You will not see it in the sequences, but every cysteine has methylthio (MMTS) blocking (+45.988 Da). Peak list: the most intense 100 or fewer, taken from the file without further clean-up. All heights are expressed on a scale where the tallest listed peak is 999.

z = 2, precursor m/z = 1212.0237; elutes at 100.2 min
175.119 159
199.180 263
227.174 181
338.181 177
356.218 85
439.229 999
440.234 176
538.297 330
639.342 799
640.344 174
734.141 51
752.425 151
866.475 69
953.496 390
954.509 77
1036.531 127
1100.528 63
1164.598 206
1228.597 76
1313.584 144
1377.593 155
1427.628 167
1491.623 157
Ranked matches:
1. LIEAEDNM(ox)NCQM(ox)SNITVTYR	99%
PTMs: oxidation on M8 and oxidation on M12; Chemical formula: C97H159N27O37S4; Theoretical neutral mass: 2422.0273 Da; Bond coverage: 14 of 19; Protein: Small nuclear ribonucleoprotein Sm D3 (SNRPD3, P62318); Species: Homo sapiens
Identified fragments: y1 (175.119) | a2 (199.180) | b2 (227.174) | y2 (338.181) | b3 (356.218) | y3 (439.229) | y3 M+1 (440.234) | y4 (538.297) | y5 (639.342) | y5 M+1 (640.344) | y6 (752.425) | y7 (866.475) | y8 (953.496) | y9 (1100.528) | y10-CH4SO (1164.598) | y10 (1228.597) | y11 (1377.593) | y12-CH4SO (1427.628) | y12 (1491.623)

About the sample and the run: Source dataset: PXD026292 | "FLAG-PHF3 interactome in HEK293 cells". Origin (species): Homo sapiens. Sample details: strain: HEK293T; material: cells (anti-FLAG immunoprecipitate); time: 48 h after transfection; extract: glycine eluate, trypsin digest. Protein digestion was performed with trypsin. Setup: Q Exactive, HCD.